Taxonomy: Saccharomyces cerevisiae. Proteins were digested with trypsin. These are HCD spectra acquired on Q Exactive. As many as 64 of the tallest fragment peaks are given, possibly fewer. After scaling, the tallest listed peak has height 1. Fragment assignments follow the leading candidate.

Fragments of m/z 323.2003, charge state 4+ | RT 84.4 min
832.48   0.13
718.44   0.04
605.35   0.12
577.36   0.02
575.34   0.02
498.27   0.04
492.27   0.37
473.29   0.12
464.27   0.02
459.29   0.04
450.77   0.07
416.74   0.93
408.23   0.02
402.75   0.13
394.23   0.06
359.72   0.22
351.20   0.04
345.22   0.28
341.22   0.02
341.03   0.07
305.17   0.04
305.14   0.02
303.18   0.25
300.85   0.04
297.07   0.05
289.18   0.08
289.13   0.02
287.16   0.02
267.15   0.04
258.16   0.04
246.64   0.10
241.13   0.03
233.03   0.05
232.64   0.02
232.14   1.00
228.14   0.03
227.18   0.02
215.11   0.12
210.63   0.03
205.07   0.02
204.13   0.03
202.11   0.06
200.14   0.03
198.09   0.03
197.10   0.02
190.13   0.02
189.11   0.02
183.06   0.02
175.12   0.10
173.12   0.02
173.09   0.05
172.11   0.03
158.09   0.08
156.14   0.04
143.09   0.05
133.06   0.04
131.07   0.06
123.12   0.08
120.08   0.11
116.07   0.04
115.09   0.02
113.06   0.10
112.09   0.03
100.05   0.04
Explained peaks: {"112.09": "imm R-17", "158.09": "y1-17", "173.12": "y3^2", "175.12": "y1", "200.14": "internal LN-28", "215.11": "y2-17", "227.18": "internal IL", "228.14": "internal LN", "232.14": "y2", "241.13": "b2-17", "246.64": "b4^2", "258.16": "b2", "303.18": "b5^2", "341.22": "internal ILN", "345.22": "y3", "359.72": "b6^2", "408.23": "b7-17^2", "416.74": "b7^2", "464.27": "a4", "473.29": "b8^2", "492.27": "b4", "577.36": "a5", "605.35": "b5", "718.44": "b6", "832.48": "b7"}
Best hit: TRPHILNLLGR
Reliability: very high
Molecular formula: C57H100N20O14; Error: -0.5 ppm; Explained intensity: 70%; Cleavages seen: 8 of 10; Species: Saccharomyces cerevisiae; Neutral mass: 1288.772 Da; Stretches of unproven order: T1-R2, P3-H4